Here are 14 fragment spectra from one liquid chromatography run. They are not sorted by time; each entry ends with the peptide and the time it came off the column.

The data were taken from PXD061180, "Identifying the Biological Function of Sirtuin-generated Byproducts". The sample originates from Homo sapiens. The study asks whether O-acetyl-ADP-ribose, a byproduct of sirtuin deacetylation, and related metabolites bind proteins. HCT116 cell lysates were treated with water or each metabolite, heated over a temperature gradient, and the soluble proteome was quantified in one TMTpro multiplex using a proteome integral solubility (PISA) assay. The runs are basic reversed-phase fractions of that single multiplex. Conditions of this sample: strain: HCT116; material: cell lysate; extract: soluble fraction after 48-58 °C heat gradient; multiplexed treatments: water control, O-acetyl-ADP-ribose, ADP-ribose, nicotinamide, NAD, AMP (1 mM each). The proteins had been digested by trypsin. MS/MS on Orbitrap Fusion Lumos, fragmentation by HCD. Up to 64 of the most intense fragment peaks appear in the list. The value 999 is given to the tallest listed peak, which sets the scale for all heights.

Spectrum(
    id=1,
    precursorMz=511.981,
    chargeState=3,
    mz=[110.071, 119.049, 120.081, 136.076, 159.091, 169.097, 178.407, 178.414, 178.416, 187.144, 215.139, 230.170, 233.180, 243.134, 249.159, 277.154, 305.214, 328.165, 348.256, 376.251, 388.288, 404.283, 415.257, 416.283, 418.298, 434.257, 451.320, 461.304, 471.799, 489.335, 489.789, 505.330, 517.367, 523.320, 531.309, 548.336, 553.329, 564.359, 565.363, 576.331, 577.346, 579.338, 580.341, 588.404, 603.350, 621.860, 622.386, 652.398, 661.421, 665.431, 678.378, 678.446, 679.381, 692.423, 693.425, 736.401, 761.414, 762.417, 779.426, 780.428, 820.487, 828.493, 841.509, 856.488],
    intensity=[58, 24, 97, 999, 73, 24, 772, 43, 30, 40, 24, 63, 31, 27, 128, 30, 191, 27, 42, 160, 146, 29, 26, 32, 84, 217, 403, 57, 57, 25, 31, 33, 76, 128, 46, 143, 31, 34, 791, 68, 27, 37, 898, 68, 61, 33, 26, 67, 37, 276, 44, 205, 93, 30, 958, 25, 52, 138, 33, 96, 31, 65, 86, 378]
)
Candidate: (+304.21)-AFGIYLNK(+304.21)
Reliability: secure, 99%
Lower-ranked matches: none
Labelled peaks:
  136.076 imm. Y
  693.425 b4
  580.341 b3
  565.363 y2
  451.320 y1
  856.488 b5
  665.431 a4
  678.446 y3
  305.214 intact tag
  376.251 b1
  548.336 y2-NH3
  249.159 int IY-CO
  523.320 b2
  120.081 imm. F
  841.509 y4
  828.493 a5
  348.256 a1
  661.421 y3-NH3
  277.154 int IY
Retention time: 64.1 min

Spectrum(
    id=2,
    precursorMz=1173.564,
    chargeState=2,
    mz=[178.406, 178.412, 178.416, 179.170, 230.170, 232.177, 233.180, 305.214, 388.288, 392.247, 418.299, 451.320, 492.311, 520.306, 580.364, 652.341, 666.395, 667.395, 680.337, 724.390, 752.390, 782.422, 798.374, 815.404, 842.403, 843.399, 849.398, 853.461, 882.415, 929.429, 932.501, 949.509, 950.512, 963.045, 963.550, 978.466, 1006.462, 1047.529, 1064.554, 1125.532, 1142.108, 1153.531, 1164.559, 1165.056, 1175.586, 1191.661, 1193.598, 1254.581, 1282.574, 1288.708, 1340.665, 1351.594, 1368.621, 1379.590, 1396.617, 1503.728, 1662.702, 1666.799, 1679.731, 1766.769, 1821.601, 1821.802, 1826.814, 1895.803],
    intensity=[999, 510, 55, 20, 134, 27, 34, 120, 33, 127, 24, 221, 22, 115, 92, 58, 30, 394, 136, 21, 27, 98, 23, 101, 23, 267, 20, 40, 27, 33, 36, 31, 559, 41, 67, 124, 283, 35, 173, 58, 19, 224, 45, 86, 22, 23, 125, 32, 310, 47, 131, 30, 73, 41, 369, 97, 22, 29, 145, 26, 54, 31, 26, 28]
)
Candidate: (+304.21)-SQC(+57.02)YYFENPADSEK(+304.21)
Reliability: secure, 99%
Lower-ranked matches: none
Labelled peaks:
  950.512 y6
  667.395 y3
  1396.617 b8
  1282.574 b7
  1006.462 b5
  843.399 b4
  1153.531 b6
  451.320 y1
  1064.554 y7
  1679.731 b11
  680.337 b3
  1340.665 y9
  392.247 b1
  1193.598 y8
  978.466 a5
  305.214 intact tag
  520.306 b2
  815.404 a4
  782.422 y4
  1503.728 y10
  580.364 y2
  1165.056 prec-NH3²⁺
  1368.621 a8
  652.341 a3
  1125.532 a6
  1164.559 prec-H2O²⁺
  1379.590 b8-NH3
  853.461 y5
  932.501 y6-H2O
  1047.529 y7-NH3
  1254.581 a7
  1666.799 y11
  1895.803 b13
  1826.814 y12
  1766.769 b12
  492.311 a2
  1662.702 b11-NH3
  1175.586 y8-H2O
Retention time: 31.3 min

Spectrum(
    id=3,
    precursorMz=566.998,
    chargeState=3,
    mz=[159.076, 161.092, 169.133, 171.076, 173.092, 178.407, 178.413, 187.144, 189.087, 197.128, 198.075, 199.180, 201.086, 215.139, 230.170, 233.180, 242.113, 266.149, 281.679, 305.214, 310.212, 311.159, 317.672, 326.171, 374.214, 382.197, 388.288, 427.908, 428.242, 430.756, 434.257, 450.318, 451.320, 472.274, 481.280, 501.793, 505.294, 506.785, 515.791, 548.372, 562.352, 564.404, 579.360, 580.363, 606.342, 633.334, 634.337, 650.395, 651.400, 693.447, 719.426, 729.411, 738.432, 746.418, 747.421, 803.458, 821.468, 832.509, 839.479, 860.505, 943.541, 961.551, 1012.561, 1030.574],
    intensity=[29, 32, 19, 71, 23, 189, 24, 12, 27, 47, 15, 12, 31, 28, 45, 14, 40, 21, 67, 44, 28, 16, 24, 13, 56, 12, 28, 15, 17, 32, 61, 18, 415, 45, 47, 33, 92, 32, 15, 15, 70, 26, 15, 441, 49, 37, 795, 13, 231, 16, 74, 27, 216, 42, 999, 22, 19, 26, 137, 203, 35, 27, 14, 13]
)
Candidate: (+304.21)-EAELLTSAEK(+304.21)
Reliability: secure, 99%
Lower-ranked matches: none
Labelled peaks:
  747.421 b4
  634.337 b3
  580.363 y2
  451.320 y1
  651.400 y3
  738.432 y4
  860.505 b5
  839.479 y5
  505.294 b2
  719.426 a4
  171.076 int TS-H2O
  562.352 y2-H2O
  281.679 y2-H2O²⁺
  434.257 b1
  606.342 a3
  197.128 int LT-H2O
  305.214 intact tag
  943.541 b6-H2O
  161.092 int TS-CO
  201.086 int AE
  159.076 int SA
  215.139 int LT
  189.087 int TS
  729.411 b4-H2O
  961.551 b6
  832.509 a5
  173.092 int AE-CO
  821.468 y5-H2O
  1030.574 b7-H2O
  187.144 int LT-CO
Retention time: 34.3 min

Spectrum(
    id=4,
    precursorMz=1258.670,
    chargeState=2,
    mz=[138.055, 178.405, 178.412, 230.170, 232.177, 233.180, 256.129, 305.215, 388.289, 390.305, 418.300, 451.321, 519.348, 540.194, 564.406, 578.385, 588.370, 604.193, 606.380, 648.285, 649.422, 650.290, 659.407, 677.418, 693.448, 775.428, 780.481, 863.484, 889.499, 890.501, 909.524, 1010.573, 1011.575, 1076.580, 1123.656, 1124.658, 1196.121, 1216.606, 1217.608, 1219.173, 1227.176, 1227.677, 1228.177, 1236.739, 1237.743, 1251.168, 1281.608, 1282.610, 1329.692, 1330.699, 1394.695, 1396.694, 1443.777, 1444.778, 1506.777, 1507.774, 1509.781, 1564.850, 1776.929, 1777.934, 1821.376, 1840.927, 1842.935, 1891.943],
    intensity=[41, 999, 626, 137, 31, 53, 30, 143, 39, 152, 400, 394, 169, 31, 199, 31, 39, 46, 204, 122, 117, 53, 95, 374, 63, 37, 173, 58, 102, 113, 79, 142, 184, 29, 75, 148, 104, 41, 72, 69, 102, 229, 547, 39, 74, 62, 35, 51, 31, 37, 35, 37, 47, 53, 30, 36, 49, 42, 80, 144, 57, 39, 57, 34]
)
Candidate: (+304.21)-ITSAPDM(+15.99)EDILTESEIK(+304.21)
Reliability: secure, 99%
Lower-ranked matches: none
Labelled peaks:
  418.300 b1
  451.321 y1
  677.418 b4
  606.380 b3
  564.406 y2
  780.481 y4
  519.348 b2
  390.305 a1
  305.215 intact tag
  1010.573 y6
  649.422 a4
  890.501 b6 iso1
  889.499 b6
  659.407 b4-H2O
  909.524 y5
  1123.656 y7
  693.448 y3
  604.193 int PDM(+15.99)ED
  1216.606 b9-CH4SO
  1236.739 y8
  588.370 b3-H2O
  1330.699 b10-CH4SO iso1
  1507.774 b11 iso1
  1329.692 b10-CH4SO
  578.385 a3
  1506.777 b11
  256.129 int SAP
Retention time: 63.6 min

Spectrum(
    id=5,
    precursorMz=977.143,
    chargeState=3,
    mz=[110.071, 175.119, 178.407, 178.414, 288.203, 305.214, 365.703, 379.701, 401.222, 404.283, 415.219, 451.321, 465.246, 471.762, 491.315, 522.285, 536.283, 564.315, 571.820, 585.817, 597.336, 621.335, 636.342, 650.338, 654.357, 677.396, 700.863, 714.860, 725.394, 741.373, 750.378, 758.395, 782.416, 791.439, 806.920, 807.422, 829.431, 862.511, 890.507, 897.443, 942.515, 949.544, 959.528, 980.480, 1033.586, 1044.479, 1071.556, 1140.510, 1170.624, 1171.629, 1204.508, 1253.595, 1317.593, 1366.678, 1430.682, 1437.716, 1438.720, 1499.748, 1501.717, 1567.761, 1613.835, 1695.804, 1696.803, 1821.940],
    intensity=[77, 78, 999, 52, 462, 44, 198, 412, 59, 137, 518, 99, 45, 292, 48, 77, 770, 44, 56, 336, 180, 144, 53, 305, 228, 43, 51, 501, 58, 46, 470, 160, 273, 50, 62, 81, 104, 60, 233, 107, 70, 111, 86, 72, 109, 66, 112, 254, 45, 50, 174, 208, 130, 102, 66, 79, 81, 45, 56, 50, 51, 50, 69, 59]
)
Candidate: (+304.21)-C(+57.02)VGHALEVEEALLC(+57.02)M(+15.99)DGAGPPDLR
Reliability: secure, 99%
Lower-ranked matches: none
Labelled peaks:
  536.283 b7²⁺
  415.219 b5²⁺
  714.860 b10²⁺
  750.378 b11²⁺
  288.203 y2
  379.701 b4²⁺
  585.817 b8²⁺
  650.338 b9²⁺
  471.762 b6²⁺
  782.416 y8
  1140.510 y11-CH4SO
  654.357 y6
  1253.595 y12-CH4SO
  597.336 y5
  1204.508 y11
  758.395 b4
  621.335 b3
  1317.593 y12
  1071.556 b7
  897.443 y9
  829.431 b5
  1366.678 y13-CH4SO
  807.422 b12²⁺ iso1
  1438.720 y14-CH4SO iso1
  1437.716 y14-CH4SO
  175.119 y1
  110.071 imm. H
  980.480 y10-CH4SO
  942.515 b6
  1696.803 y16-CH4SO iso1
  1044.479 y10
  1430.682 y13
  806.920 b12²⁺
  725.394 y7
  1501.717 y14
  636.342 y6-H2O
  1695.804 y16-CH4SO
  1171.629 b8 iso1
  741.373 b11-H2O²⁺
  1499.748 b11
  465.246 b1
  1170.624 b8
  564.315 b2
  305.214 intact tag
Retention time: 76.9 min

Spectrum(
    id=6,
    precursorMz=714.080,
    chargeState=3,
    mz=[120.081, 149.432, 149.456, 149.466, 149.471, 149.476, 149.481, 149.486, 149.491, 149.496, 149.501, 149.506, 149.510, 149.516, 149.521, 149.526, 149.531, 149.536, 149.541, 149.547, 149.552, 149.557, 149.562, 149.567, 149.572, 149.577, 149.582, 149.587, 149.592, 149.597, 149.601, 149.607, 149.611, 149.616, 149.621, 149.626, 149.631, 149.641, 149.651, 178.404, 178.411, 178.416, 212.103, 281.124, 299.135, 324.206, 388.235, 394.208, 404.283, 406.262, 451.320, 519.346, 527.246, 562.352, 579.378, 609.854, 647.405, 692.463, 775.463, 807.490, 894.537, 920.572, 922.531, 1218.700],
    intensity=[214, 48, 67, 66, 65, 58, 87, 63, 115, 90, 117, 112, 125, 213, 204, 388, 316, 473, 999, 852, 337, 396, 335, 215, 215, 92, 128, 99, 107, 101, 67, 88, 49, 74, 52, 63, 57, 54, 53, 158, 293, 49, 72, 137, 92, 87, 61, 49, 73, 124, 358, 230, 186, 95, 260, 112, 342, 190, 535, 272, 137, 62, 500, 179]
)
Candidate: (+304.21)-TLQQFPGGSIDLQK(+304.21)
Reliability: secure, 99%
Lower-ranked matches: none
Labelled peaks:
  775.463 b4
  922.531 b5
  451.320 y1
  647.405 b3
  807.490 y4
  579.378 y2
  519.346 b2
  120.081 imm. F
  692.463 y3
  527.246 int PGGSID
  1218.700 y9
  894.537 a5
  406.262 b1
  609.854 y9²⁺
  562.352 y2-NH3
  299.135 int PGGS
  212.103 int PGG
  920.572 y5
Retention time: 60.7 min

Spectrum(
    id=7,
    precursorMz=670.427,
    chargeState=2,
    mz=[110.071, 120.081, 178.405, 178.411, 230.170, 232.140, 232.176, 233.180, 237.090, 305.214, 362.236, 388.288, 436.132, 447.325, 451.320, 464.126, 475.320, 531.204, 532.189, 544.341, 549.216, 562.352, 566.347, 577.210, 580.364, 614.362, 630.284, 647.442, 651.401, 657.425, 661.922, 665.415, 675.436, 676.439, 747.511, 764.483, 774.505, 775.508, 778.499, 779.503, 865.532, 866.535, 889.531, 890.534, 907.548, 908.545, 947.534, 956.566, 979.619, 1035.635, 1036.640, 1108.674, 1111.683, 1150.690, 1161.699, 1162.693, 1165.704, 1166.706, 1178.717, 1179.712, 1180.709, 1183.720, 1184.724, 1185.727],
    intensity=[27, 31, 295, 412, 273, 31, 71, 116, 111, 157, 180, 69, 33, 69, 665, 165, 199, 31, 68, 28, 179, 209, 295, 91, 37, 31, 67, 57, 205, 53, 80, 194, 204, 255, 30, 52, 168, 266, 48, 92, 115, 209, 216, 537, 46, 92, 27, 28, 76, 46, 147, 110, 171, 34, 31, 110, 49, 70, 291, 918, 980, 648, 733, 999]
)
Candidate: (+304.21)-GLSLVDK(+304.21)
Reliability: secure, 99%
Lower-ranked matches: none
Labelled peaks:
  451.320 y1
  566.347 y2
  889.531 b6
  562.352 b3
  675.436 b4
  475.320 b2
  665.415 y3
  362.236 b1
  774.505 b5
  305.214 intact tag
  865.532 y5
  447.325 a2
  647.442 a4
  657.425 b4-H2O
  778.499 y4
  544.341 b3-H2O
Retention time: 39.0 min

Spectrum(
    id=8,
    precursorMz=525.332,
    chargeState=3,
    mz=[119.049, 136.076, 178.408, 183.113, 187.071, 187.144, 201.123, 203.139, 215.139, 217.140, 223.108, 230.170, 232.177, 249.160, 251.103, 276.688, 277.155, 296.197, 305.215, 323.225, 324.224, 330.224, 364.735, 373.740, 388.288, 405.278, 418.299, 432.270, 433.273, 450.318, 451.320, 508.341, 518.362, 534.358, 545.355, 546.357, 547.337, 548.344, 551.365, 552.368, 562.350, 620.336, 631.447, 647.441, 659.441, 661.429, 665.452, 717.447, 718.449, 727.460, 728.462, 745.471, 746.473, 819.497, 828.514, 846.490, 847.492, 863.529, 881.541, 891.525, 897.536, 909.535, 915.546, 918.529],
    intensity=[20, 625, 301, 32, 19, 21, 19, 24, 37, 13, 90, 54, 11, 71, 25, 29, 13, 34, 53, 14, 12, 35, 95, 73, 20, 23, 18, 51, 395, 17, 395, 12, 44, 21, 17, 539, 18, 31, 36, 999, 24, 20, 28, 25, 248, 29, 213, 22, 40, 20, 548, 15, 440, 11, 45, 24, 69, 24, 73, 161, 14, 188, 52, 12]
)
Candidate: (+304.21)-QLLSYITK(+304.21)
Reliability: secure, 99%
Lower-ranked matches: none
Labelled peaks:
  552.368 y2
  136.076 imm. Y
  728.462 b4-H2O
  546.357 b2
  746.473 b4
  451.320 y1
  433.273 b1
  659.441 b3
  665.452 y3
  909.535 b5
  891.525 b5-H2O
  223.108 int SY-CO
  881.541 a5
  249.160 int YI-CO
  305.215 intact tag
  915.546 y5
  828.514 y4
  518.362 a2
  215.139 int IT
  183.113 int LS-H2O
  276.688 y2²⁺
  631.447 a3
  251.103 int SY
  647.441 y3-H2O
  562.350 y7-H2O²⁺
  405.278 a1
  534.358 y2-H2O
  187.144 int IT-CO
  201.123 int LS
  897.536 y5-H2O
  277.155 int YI
  324.224 y3-H2O²⁺
Retention time: 70.6 min

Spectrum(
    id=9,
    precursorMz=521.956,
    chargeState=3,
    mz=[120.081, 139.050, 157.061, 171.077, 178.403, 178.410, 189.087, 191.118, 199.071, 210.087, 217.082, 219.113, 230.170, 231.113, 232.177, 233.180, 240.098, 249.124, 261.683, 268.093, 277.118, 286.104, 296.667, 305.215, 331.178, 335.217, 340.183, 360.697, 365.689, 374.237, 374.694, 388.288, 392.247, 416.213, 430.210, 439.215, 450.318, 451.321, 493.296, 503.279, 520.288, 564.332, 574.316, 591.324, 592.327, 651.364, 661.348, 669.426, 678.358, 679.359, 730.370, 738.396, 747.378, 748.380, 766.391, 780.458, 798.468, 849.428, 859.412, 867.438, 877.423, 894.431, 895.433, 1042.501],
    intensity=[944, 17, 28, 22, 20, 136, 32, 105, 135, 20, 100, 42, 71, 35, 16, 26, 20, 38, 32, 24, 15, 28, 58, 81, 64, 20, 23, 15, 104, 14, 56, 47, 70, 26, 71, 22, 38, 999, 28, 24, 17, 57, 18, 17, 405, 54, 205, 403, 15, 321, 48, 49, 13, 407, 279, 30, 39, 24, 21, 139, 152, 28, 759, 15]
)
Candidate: (+304.21)-SEASSEFAK(+304.21)
Reliability: secure, 99%
Lower-ranked matches: none
Labelled peaks:
  451.321 y1
  120.081 imm. F
  895.433 b6
  748.380 b5-H2O
  592.327 b3
  669.426 y3
  679.359 b4
  766.391 b5
  661.348 b4-H2O
  877.423 b6-H2O
  867.438 a6
  199.071 int SE-H2O
  191.118 int FA-CO
  217.082 int SE
  305.215 intact tag
  392.247 b1
  564.332 a3
  651.364 a4
  738.396 a5
  219.113 int FA
  798.468 y4
  249.124 int EF-CO
  189.087 int SE-CO
  261.683 y2²⁺
  780.458 y4-H2O
  493.296 a2
  503.279 b2-H2O
  335.217 y3²⁺
  574.316 b3-H2O
  277.118 int EF
  1042.501 b7
Retention time: 16.0 min

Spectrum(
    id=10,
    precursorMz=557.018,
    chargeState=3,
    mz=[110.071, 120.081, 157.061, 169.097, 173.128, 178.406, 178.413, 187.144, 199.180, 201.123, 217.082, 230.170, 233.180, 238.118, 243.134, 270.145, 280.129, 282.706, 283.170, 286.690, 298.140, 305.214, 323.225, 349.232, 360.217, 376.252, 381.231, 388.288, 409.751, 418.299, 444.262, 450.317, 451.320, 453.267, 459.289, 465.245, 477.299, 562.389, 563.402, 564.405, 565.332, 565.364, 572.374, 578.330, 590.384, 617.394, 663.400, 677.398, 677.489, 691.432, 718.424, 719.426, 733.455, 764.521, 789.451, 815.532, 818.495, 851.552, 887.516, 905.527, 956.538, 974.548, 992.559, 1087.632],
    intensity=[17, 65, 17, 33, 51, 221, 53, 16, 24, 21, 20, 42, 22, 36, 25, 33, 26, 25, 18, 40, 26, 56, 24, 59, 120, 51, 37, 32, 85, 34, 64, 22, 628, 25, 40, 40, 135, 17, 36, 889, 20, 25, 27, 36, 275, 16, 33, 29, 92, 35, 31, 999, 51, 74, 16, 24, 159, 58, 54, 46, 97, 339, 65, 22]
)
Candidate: (+304.21)-ATLEVSSIIK(+304.21)
Reliability: secure, 99%
Lower-ranked matches: none
Labelled peaks:
  719.426 b4
  564.405 y2
  451.320 y1
  974.548 b7-H2O
  590.384 b3
  818.495 b5
  477.299 b2
  677.489 y3
  764.521 y4
  992.559 b7
  851.552 y5
  305.214 intact tag
  887.516 b6-H2O
  173.128 int SI-CO
  376.252 b1
  905.527 b6
  459.289 b2-H2O
  691.432 a4
  572.374 b3-H2O
  243.134 int LE
  282.706 y2²⁺
  1087.632 b8-H2O
  201.123 int SI
  562.389 a3
Retention time: 66.0 min

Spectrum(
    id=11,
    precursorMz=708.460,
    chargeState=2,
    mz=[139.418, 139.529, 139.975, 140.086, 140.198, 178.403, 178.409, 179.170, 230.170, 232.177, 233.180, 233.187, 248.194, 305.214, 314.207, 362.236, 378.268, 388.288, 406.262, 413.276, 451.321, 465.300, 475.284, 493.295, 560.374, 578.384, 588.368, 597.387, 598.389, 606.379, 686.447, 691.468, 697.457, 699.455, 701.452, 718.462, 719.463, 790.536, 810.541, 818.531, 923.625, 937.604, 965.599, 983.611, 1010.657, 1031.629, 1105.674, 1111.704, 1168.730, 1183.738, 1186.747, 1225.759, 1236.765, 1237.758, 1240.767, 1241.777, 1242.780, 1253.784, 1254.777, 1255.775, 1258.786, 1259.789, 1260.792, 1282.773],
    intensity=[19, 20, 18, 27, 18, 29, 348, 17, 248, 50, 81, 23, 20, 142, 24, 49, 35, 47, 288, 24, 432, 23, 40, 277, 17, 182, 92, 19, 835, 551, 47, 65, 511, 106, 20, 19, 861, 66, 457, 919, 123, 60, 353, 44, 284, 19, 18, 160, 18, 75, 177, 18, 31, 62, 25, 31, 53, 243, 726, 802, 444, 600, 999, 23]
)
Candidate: (+304.21)-TSILVFK(+304.21)
Reliability: secure, 99%
Lower-ranked matches: none
Labelled peaks:
  818.531 b5
  719.463 b4
  598.389 y2
  606.379 b3
  697.457 y3
  810.541 y4
  451.321 y1
  965.599 b6
  406.262 b1
  1010.657 y6
  493.295 b2
  578.384 a3
  305.214 intact tag
  923.625 y5
  699.455 prec-H2O²⁺
  588.368 b3-H2O
  790.536 a5
  691.468 a4
  937.604 a6
  475.284 b2-H2O
  378.268 a1
  314.207 int SIL
  413.276 int SILV
  465.300 a2
  701.452 b4-H2O
Retention time: 66.9 min

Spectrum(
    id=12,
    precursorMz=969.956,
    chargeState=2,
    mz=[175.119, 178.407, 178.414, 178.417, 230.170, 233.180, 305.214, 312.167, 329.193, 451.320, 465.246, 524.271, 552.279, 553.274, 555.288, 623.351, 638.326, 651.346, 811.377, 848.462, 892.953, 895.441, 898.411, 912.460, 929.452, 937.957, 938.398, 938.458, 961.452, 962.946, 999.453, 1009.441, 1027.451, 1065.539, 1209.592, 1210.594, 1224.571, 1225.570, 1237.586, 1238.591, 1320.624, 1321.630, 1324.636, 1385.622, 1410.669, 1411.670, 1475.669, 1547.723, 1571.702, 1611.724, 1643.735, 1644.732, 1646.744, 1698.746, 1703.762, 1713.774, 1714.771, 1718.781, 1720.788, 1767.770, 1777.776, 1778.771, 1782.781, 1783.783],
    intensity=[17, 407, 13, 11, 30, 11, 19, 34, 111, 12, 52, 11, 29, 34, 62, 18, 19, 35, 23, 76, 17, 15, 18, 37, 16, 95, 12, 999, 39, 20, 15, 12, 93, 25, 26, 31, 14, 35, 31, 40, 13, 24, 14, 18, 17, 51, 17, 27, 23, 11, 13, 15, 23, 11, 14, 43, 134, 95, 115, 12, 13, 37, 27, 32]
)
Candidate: (+304.21)-C(+57.02)SVC(+57.02)SEPIM(+15.99)PEPGR
Reliability: secure, 99%
Lower-ranked matches: none
Labelled peaks:
  329.193 y3
  937.957 prec-CH4SO²⁺
  1027.451 b6
  848.462 y8-CH4SO
  555.288 y5
  465.246 b1
  1238.591 b8 iso1
  912.460 y8
  651.346 b3
  312.167 y3-NH3
  1210.594 a8 iso1
  1237.586 b8
  552.279 b2
  1209.592 a8
  811.377 b4
  305.214 intact tag
  638.326 y6-CH4SO
  623.351 a3
  898.411 b5
  175.119 y1
  1410.669 y13-CH4SO
  895.441 y8-NH3
  999.453 a6
  1224.571 y11-CH4SO
  1320.624 b9-CH4SO
  1009.441 b6-H2O
Retention time: 15.6 min

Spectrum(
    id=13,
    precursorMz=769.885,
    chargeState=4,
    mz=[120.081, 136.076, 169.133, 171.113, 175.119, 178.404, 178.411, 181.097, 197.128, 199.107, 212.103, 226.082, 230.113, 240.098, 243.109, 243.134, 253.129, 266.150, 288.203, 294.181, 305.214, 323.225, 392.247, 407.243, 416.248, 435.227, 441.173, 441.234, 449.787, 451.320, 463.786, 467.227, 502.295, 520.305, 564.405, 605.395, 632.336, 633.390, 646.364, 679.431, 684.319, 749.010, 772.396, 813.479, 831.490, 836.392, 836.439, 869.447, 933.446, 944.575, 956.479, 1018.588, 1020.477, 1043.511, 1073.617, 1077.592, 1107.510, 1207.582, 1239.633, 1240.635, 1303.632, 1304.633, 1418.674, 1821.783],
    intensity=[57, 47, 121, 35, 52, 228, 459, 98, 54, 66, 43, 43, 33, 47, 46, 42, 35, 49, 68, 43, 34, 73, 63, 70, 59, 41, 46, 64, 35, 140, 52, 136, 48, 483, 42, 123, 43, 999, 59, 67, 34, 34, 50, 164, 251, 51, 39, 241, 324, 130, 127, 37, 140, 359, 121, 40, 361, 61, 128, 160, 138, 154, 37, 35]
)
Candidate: (+304.21)-SQLPTLEQDGGTQNPVSSPGM(+15.99)SQELR
Reliability: secure, 99%
Lower-ranked matches: none
Labelled peaks:
  633.390 b3
  520.305 b2
  1107.510 y10
  1043.511 y10-CH4SO
  933.446 y8
  831.490 b5
  869.447 y8-CH4SO
  813.479 b5-H2O
  1240.635 y12-CH4SO iso1
  1304.633 y12 iso1
  1020.477 y9
  1303.632 y12
  467.227 y8²⁺
  944.575 b6
  1239.633 y12-CH4SO
  956.479 y9-CH4SO
  605.395 a3
  169.133 int PV-CO
  1073.617 b7
  181.097 int PT-H2O
  288.203 y2
  199.107 int PT
  441.234 int PTLE
  392.247 b1
  197.128 int PV
  175.119 y1
  836.392 y7
  772.396 y7-CH4SO
  502.295 b2-H2O
  243.109 int QN
  212.103 int NP
  632.336 y5
  243.134 int LE
  435.227 y8-CH4SO²⁺
  171.113 int PT-CO
  305.214 intact tag
  684.319 int PTLEQD
  230.113 int TQ
Retention time: 36.1 min

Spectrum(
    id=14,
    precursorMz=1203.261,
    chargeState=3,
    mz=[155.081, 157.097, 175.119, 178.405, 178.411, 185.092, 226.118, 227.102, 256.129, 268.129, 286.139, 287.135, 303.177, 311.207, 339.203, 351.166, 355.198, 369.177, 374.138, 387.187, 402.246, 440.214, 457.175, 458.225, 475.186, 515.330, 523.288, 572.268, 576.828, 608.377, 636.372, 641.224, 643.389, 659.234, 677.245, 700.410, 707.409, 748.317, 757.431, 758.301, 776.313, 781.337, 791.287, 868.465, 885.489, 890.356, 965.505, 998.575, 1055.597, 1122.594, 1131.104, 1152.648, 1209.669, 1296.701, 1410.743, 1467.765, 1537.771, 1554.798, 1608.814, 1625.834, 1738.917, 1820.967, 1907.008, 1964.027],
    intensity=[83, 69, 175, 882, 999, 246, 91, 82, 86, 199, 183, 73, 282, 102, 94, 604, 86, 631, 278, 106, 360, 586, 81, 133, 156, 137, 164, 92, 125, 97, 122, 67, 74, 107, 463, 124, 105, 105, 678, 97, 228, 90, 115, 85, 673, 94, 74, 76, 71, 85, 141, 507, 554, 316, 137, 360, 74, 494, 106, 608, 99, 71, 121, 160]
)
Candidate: (+42.01)-AATTANPEM(+15.99)TSDVPSLGPAIASGNSGPGIQGGGAIVQR
Reliability: secure, 99%
Lower-ranked matches: none
Labelled peaks:
  757.431 y8
  885.489 y9
  369.177 b4-H2O
  1625.834 y18
  440.214 b5-H2O
  1209.669 y13
  1152.648 y12
  1554.798 y17
  677.245 int PEM(+15.99)TSD
  1467.765 y16
  402.246 y3
  1296.701 y14
  303.177 y2
  374.138 int PEM(+15.99)
  185.092 b2
  268.129 b3-H2O
  286.139 b3
  175.119 y1
  523.288 int PSLGPA
  1964.027 y22
  475.186 int PEM(+15.99)T
  1131.104 y25²⁺
  1410.743 y15
  515.330 y4
  458.225 b5
  576.828 y12²⁺
  700.410 y7
  1907.008 y21
  1608.814 y18-NH3
  387.187 b4
  1738.917 y19
  339.203 int LGPA
  572.268 b6
  226.118 int GPA
  781.337 b8-NH3
  355.198 int PSLG
  1122.594 y25-NH3²⁺
  868.465 y9-NH3
  155.081 int GP
  227.102 int PE
  998.575 y10
  1537.771 y17-NH3
  643.389 y6
  287.135 int TAN
  1055.597 y11
  157.097 a2
Retention time: 63.6 min